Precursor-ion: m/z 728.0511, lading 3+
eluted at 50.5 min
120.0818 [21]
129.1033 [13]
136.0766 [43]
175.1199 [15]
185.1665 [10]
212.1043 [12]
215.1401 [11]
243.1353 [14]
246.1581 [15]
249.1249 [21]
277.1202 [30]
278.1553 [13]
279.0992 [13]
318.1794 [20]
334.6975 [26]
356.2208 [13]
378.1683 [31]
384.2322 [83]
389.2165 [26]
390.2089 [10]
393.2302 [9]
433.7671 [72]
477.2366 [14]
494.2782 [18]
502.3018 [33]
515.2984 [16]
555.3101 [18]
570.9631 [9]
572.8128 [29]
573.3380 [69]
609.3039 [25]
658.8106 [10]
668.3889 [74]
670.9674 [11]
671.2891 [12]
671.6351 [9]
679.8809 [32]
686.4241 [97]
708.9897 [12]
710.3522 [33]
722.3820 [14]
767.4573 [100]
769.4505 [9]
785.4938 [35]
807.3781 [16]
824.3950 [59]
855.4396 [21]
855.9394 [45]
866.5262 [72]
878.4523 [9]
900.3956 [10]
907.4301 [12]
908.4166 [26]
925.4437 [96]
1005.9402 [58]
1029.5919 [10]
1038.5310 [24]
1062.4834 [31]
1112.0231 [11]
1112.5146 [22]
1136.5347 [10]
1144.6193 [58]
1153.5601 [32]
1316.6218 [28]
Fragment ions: 767.4573 = b8, 925.4437 = y8, 384.2322 = b8^2, 668.3889 = b7, 866.5262 = b9, 433.7671 = b9^2, 824.3950 = y7, 1144.6193 = b11, 136.0766 = imm. Y, 710.3522 = y6, 1153.5601 = y10, 679.8809 = b13^2, 378.1683 = internal VYD, 572.8128 = b11^2, 1316.6218 = y11, 334.6975 = b7^2, 908.4166 = y8-NH3, 609.3039 = y5, 1038.5310 = y9, 120.0818 = imm. F, 249.1249 = internal TF, 494.2782 = y4, 515.2984 = b10^2, 246.1581 = y2, 175.1199 = y1, 477.2366 = internal VVYD, 722.3820 = precursor-NH3^3, 279.0992 = internal YD, 278.1553 = b6^2, 907.4301 = y8-H2O, 215.1401 = internal IT, 658.8106 = y11^2, 1029.5919 = b10, 1136.5347 = y10-NH3, 393.2302 = y3
First choice: RGAQAAIVVYDITNTDTFAR
P(correct): 0.99
Molecular formula: C95H152N28O31
Calculated monoisotopic mass: 2181.1178 Da
Cleavages seen: 14 of 19
Protein: Ras-related protein Rab-5C (RAB5C, P51148)
Position in protein: 92-111
Taxon: Homo sapiens
Observed mass: 2181.131 Da
Residues whose order the peaks leave open: R1-A6

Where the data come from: This sample is of Homo sapiens origin. Fragmentation was carried out by HCD.